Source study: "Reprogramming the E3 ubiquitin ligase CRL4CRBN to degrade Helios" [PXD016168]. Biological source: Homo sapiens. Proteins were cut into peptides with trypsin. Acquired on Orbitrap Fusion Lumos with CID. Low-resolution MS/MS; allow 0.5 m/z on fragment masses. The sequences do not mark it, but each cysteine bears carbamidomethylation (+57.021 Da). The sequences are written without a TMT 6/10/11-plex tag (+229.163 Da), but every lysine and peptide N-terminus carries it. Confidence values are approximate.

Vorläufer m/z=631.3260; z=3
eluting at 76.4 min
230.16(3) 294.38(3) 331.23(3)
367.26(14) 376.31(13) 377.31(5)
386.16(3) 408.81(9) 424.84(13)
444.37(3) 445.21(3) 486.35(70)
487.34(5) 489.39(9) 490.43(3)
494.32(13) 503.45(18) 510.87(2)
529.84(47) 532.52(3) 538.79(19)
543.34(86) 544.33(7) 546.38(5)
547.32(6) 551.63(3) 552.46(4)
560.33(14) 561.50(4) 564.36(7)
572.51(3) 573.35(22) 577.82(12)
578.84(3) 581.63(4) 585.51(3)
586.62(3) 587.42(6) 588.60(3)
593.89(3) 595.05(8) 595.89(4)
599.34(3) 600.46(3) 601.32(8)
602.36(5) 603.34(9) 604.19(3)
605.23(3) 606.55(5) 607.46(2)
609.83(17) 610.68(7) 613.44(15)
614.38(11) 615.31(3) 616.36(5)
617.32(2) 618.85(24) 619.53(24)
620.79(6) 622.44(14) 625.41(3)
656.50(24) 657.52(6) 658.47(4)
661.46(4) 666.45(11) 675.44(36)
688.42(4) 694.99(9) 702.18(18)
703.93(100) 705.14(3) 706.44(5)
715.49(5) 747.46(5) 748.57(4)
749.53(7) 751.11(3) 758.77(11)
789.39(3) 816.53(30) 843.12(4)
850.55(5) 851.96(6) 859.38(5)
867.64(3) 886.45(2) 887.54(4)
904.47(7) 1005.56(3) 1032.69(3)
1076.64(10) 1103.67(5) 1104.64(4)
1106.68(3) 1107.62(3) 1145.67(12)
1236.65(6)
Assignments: 331.23 [a1]; 408.81 [y7²⁺]; 486.35 [y4]; 487.34 [y4+i]; 494.32 [b7-H2O²⁺]; 503.45 [b7²⁺]; 529.84 [b8-H2O²⁺]; 538.79 [b8²⁺]; 543.34 [y5]; 544.33 [y5+i]; 552.46 [y10²⁺]; 573.35 [a3]; 601.32 [b3]; 609.83 [b9-H2O²⁺]; 618.85 [b9²⁺]; 656.50 [y6]; 657.52 [y6+i]; 666.45 [b10-H2O²⁺]; 675.44 [b10²⁺]; 688.42 [b4]; 694.99 [b11-H2O²⁺]; 703.93 [b11²⁺]; 789.39 [b5]; 816.53 [y7]; 887.54 [y8]; 904.47 [b6]; 1005.56 [b7]; 1076.64 [b8]; 1103.67 [y10]; 1104.64 [y10+i]; 1236.65 [b9]
ID: EIESTDTACIGPTLR
Estimated probability: 0.99
Modified residues: only the fixed ones; Chemical formula: C76[13C]4H135N20[15N]O29S; Calculated monoisotopic mass: 1890.9560 Da; Explained intensity: 60%; Bond coverage: 9 of 14; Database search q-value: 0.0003; Organism: Homo sapiens; Precursor neutral mass: 1890.956 Da